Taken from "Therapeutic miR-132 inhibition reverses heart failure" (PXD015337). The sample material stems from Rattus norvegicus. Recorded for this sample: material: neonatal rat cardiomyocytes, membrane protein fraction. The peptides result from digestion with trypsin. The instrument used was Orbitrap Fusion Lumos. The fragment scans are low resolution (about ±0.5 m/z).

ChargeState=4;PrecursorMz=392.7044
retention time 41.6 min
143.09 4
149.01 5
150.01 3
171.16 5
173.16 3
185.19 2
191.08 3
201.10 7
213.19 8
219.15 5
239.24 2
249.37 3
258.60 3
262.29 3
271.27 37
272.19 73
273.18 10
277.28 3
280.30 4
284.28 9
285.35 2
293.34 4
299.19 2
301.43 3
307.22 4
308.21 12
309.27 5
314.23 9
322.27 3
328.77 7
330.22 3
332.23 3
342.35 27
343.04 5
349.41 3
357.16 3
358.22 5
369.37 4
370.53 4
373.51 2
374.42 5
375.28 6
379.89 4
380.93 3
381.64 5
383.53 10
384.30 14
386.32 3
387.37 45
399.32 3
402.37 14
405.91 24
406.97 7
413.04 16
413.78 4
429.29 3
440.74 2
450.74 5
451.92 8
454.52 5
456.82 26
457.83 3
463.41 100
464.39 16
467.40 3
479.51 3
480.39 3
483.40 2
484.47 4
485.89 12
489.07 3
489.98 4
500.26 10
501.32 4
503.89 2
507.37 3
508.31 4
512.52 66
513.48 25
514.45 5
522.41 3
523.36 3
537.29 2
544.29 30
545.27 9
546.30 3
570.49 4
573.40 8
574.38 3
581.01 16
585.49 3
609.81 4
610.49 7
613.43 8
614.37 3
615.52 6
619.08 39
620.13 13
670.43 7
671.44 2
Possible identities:
#1 AAAGGGAAAAAGRAYSFK, 75%
#2 GAGRAAPASSSNATPPR, 10%
Observed mass: 1566.788 Da
What each peak is (best match):
143.09 → b2
271.27 → b4
308.21 → y5²⁺
485.89 → y9²⁺
512.52 → b14²⁺ or y10-H2O²⁺
544.29 → y4
545.27 → y4 M+1